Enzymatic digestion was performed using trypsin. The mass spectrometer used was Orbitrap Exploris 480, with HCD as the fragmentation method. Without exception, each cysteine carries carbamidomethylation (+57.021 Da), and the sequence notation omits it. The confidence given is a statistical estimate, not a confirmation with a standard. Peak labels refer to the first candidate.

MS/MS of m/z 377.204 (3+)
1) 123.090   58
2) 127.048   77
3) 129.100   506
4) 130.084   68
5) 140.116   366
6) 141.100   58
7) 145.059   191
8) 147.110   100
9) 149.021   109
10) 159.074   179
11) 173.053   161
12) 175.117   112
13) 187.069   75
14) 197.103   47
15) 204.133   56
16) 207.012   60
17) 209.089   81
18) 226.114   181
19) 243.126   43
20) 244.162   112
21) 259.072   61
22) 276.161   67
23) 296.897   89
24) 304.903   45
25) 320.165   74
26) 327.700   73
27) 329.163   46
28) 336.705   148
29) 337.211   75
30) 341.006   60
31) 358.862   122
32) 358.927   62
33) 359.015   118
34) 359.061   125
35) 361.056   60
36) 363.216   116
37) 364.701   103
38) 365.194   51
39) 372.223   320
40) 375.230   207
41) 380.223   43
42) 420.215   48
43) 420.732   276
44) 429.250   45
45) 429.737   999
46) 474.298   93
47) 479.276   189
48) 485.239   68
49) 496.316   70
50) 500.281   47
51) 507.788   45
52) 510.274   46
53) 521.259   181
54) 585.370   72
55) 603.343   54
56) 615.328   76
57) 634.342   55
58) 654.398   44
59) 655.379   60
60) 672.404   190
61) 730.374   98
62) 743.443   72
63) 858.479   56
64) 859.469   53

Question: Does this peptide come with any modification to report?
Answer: Nope.

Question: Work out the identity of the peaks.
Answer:
  147.110 y1
  244.162 y2
  585.370 y5
  672.404 y6
  336.705 y6²⁺
  743.443 y7
  372.223 y7²⁺
  858.479 y8
  429.737 y8²⁺
  479.276 y9²⁺
  507.788 y10²⁺
  173.053 b2
  129.100 y1-H2O
  130.084 y1-NH3
  654.398 y6-H2O
  655.379 y6-NH3
  327.700 y6-H2O²⁺
  363.216 y7-H2O²⁺
  420.732 y8-H2O²⁺
  145.059 a2
  159.074 internal AS
  187.069 internal DA
  429.250 internal SGRK

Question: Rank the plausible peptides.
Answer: DGVDASGRKPK
Confidence in the match: 0.99

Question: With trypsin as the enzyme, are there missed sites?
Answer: After R8; 1 in total.

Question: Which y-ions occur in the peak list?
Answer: y1, y2, y5, y6, y7, y8, y9 and y10.

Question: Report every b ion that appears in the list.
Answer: b2.

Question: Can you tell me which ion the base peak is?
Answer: The annotation at m/z 429.737 is y8²⁺, which stands for the last 8 residues (DASGRKPK), charge 2+.